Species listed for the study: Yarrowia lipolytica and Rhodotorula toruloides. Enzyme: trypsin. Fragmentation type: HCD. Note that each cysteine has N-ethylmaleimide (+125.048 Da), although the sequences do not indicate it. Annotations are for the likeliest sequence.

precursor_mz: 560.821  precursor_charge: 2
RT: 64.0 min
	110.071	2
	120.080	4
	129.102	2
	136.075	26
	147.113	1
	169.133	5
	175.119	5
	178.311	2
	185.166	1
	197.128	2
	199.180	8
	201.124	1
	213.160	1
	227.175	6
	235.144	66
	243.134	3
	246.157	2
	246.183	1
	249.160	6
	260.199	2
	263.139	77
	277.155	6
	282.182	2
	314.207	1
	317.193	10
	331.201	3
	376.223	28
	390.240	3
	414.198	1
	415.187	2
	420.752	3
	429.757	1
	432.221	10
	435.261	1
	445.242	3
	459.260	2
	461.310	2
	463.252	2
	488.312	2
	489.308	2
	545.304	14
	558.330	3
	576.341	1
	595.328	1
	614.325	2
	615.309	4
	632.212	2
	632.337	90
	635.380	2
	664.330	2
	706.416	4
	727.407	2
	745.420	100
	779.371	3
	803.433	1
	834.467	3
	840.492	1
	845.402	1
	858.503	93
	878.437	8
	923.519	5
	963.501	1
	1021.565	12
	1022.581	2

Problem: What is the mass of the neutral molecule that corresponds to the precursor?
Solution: That works out to 1119.627 Da: (m/z − 1.00728) × 2.

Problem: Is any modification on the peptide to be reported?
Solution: No modifications to list.

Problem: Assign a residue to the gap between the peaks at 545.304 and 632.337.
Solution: With a residue mass of 87.032, serine (S) matches the gap of 87.033.

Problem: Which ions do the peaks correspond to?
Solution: y1 175.119, y2 246.157, y3 317.193, y4 432.221, y5 545.304, y6 632.337, y7 745.420, y8 858.503, y8²⁺ 429.757, y9 1021.565, b2 263.139, b3 376.223, b4 489.308, b5 576.341, y6-H2O 614.325, y6-NH3 615.309, y7-H2O 727.407, y8-H2O 840.492, y8-H2O²⁺ 420.752, b5-H2O 558.330, a2 235.144, a4 461.310, internal IL-CO 199.180, internal LS 201.124, internal IL 227.175, internal YI-CO 249.160, internal YI 277.155, internal ILS 314.207, internal YIL 390.240, Y immonium 136.075

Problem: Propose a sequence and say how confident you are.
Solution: VYILSIDAAR [99%]

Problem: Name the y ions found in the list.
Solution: y1, y2, y3, y4, y5, y6, y7, y8 and y9.

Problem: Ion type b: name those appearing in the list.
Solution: b2, b3, b4 and b5.

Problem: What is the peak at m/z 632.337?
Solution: The ion at m/z 632.337 is y6, corresponding to the last 6 residues (SIDAAR), charge 1+.